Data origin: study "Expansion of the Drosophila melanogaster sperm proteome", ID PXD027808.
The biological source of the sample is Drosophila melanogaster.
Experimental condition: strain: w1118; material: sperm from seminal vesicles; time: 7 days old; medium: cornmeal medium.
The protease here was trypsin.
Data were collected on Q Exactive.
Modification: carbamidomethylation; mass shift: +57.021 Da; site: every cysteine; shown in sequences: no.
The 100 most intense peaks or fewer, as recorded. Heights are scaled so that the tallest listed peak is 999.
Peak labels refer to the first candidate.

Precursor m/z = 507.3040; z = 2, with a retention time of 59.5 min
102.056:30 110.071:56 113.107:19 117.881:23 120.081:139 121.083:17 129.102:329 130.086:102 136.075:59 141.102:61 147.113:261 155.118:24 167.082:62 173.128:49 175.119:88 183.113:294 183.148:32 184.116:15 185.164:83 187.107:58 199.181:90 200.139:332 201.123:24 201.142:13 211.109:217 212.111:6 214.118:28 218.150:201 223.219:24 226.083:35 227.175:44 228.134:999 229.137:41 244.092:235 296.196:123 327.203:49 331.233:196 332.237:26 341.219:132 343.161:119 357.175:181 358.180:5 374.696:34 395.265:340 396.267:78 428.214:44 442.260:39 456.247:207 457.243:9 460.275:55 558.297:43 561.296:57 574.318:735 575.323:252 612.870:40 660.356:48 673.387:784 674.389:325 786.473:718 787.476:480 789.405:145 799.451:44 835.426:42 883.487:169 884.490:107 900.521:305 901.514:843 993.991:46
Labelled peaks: 147.113 (y1 +K), 218.150 (y2 +A), 331.233 (y3 +L), 460.275 (y4 +E), 574.318 (y5 +N), 673.387 (y6 +V), 786.473 (y7 +L), 900.521 (y8 +N), 228.134 (b2 +IN), 341.219 (b3 +L), 129.102 (y1-H2O), 130.086 (y1-NH3), 201.123 (y2-NH3), 883.487 (y8-NH3), 211.109 (b2-NH3), 200.139 (a2), 214.118 (VN internal), 226.083 (NE-H2O internal), 244.092 (NE internal), 327.203 (NLV internal), 343.161 (VNE internal), 357.175 (NEL internal), 428.214 (NELA internal), 456.247 (LVNE internal), 102.056 (Imm-E), 201.142 (a2 13C), 212.111 (b2-NH3 13C), 229.137 (b2 13C), 332.237 (y3 13C), 358.180 (NEL internal 13C), 575.323 (y5 13C), 674.389 (y6 13C), 787.476 (y7 13C), 884.490 (y8-NH3 13C)
Interpretation: INLVNELAK
Match probability: 0.99
Other possibilities: none
Elemental formula: C45H80N12O14
Bonds covered: 8 of 8
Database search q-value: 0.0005
Order not fixed by the main ion series: none